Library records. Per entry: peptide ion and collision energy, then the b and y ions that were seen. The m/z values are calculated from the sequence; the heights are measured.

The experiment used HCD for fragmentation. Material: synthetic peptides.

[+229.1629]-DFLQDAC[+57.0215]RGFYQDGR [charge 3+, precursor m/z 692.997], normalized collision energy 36
175.119, 10 = y1
232.140, 100 = y2
345.197, 15 = b1
347.167, 4 = y3
475.226, 4 = y4
492.266, 17 = b2
499.744, 1 = y8++
579.759, 1 = y9++
605.350, 17 = b3
615.278, 51 = y10++
618.306, 6 = b8++
638.289, 8 = y5
646.816, 3 = b9++
672.791, 2 = y11++
720.351, 8 = b10++
733.408, 8 = b4
736.820, 2 = y12++
785.358, 4 = y6
793.362, 3 = y13++
801.882, 8 = b11++
842.379, 19 = y7
848.435, 39 = b5
865.912, 8 = b12++
866.897, 17 = y14++
919.472, 7 = b6
923.425, 57 = b13++
951.936, 6 = b14++
1079.503, 2 = b7

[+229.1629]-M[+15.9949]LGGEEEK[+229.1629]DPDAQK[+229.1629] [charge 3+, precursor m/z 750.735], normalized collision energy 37
376.276, 23 = y1
377.206, 9 = b1
504.334, 9 = y2
575.371, 59 = y3
630.372, 9 = y7++
690.398, 5 = y4
694.893, 7 = y8++
732.376, 23 = b9++
733.375, 2 = b5
759.414, 7 = y9++
787.451, 100 = y5
838.416, 5 = b11++
852.446, 5 = y11++
880.957, 14 = y12++
902.478, 7 = y6
937.499, 11 = y13++

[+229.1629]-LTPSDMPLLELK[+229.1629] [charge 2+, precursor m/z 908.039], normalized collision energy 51
343.254, 100 = b1
376.276, 29 = y1
444.302, 38 = b2
489.360, 15 = y2
618.402, 6 = y3
628.387, 4 = b4
731.486, 3 = y4
743.414, 40 = b5
874.454, 5 = b6
971.507, 1 = b7

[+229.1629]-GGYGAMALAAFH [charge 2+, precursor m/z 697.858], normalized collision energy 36
156.077, 100 = y1
287.192, 2 = b1
303.145, 27 = y2
344.213, 2 = b2
374.182, 8 = y3
445.219, 5 = y4
507.276, 4 = b3
558.303, 1 = y5
564.298, 5 = b4
635.335, 24 = b5
766.376, 24 = b6
837.413, 45 = b7
950.497, 19 = b8
1021.534, 19 = b9
1092.571, 14 = b10
1239.639, 2 = b11

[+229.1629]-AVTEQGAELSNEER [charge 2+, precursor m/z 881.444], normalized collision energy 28
175.119, 78 = y1
301.207, 96 = b1
304.162, 88 = y2
400.276, 100 = b2
433.204, 8 = y3
501.323, 37 = b3
547.247, 10 = y4
630.366, 60 = b4
634.279, 20 = y5
731.344, 2 = y13++
747.363, 46 = y6
758.425, 38 = b5
815.446, 14 = b6
876.406, 14 = y7
886.483, 24 = b7
947.443, 10 = y8
1004.464, 31 = y9
1015.526, 43 = b8
1128.610, 21 = b9
1132.523, 28 = y10
1215.642, 9 = b10
1261.566, 17 = y11
1329.685, 5 = b11
1362.613, 40 = y12
1458.727, 22 = b12
1461.682, 25 = y13
1587.770, 15 = b13

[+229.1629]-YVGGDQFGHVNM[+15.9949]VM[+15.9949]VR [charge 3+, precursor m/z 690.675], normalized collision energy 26
175.119, 11 = y1
274.187, 3 = y2
393.234, 8 = b1
421.223, 4 = y3
492.302, 7 = b2
509.252, 31 = y8++
520.291, 6 = y4
537.763, 19 = y9++
549.323, 4 = b3
595.793, 100 = b9++
606.345, 4 = b4
611.297, 10 = y10++
645.327, 52 = b10++
667.327, 15 = y5
675.326, 23 = y11++
702.349, 18 = b11++
721.372, 49 = b5
775.867, 11 = b12++
781.370, 49 = y6
789.861, 6 = y14++
825.401, 9 = b13++
839.395, 5 = y15++
849.430, 30 = b6
880.438, 30 = y7
898.919, 9 = b14++
948.453, 6 = b15++
996.499, 17 = b7
1017.497, 5 = y8
1053.520, 41 = b8
1074.518, 9 = y9
1221.587, 1 = y10

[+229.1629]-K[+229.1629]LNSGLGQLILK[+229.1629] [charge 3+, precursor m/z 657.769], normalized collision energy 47
294.218, 24 = b1++
350.760, 13 = b2++
358.268, 2 = y4++
376.276, 100 = y1
407.781, 40 = b3++
450.808, 4 = y6++
451.297, 28 = b4++
479.808, 63 = b5++
489.360, 81 = y2
535.860, 2 = y8++
536.350, 23 = b6++
564.861, 36 = b7++
587.428, 19 = b1
602.444, 29 = y3
628.890, 35 = b8++
685.432, 3 = b9++
700.512, 5 = b2
715.528, 10 = y4
814.555, 8 = b3
843.586, 1 = y5
900.608, 4 = y6
901.587, 6 = b4
958.609, 8 = b5
1071.693, 6 = b6
1128.714, 8 = b7
1256.773, 4 = b8

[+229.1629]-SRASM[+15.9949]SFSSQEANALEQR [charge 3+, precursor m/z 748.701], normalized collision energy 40
175.119, 60 = y1
237.155, 14 = b2++
272.674, 4 = b3++
303.178, 97 = y2
316.190, 6 = b4++
317.202, 5 = b1
389.708, 3 = b5++
432.220, 22 = y3
433.224, 11 = b6++
473.303, 6 = b2
506.758, 5 = b7++
544.340, 3 = b3
545.304, 27 = y4
550.274, 8 = b8++
593.790, 9 = b9++
616.341, 40 = y5
631.372, 4 = b4
657.819, 15 = b10++
690.331, 53 = y12++
722.340, 26 = b11++
730.384, 49 = y6
757.859, 9 = b12++
778.408, 2 = b5
801.421, 100 = y7
814.880, 11 = b13++
850.399, 5 = b14++
865.440, 2 = b6
930.464, 62 = y8
964.450, 2 = y17++
1012.508, 27 = b7
1058.522, 24 = y9
1099.540, 2 = b8
1145.555, 34 = y10
1186.572, 3 = b9
1232.587, 27 = y11
1379.655, 15 = y12
1466.687, 7 = y13

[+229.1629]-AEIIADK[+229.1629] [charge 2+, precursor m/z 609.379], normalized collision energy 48
301.207, 25 = b1
376.276, 42 = y1
430.250, 100 = b2
491.303, 9 = y2
543.334, 37 = b3
562.340, 17 = y3
656.418, 12 = b4
675.424, 8 = y4
727.455, 3 = b5
788.508, 3 = y5
842.482, 7 = b6

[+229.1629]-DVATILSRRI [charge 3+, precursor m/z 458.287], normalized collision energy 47
132.102, 6 = y1
222.656, 1 = y3++
266.172, 5 = y4++
288.203, 11 = y2
322.714, 5 = y5++
345.197, 100 = b1
379.256, 2 = y6++
429.780, 2 = y7++
444.266, 88 = b2
465.298, 4 = y8++
514.832, 3 = y9++
515.303, 92 = b3
531.336, 9 = y4
543.329, 1 = b8++
616.350, 28 = b4
644.420, 4 = y5
729.434, 5 = b5
757.504, 3 = y6
842.518, 3 = b6

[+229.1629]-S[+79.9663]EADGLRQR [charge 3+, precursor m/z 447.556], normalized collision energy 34
175.119, 11 = y1
303.178, 5 = y2
315.196, 100 = y5++
372.709, 2 = y6++
397.169, 2 = b1
408.228, 10 = y7++
472.749, 3 = y8++
519.745, 1 = b7++
526.211, 4 = b2
597.248, 3 = b3
712.275, 5 = b4
769.297, 1 = b5

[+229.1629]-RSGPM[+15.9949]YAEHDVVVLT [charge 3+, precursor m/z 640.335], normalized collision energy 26
233.150, 50 = y2
637.811, 10 = b9++
695.325, 50 = b10++
744.859, 60 = b11++
794.393, 100 = b12++
843.927, 60 = b13++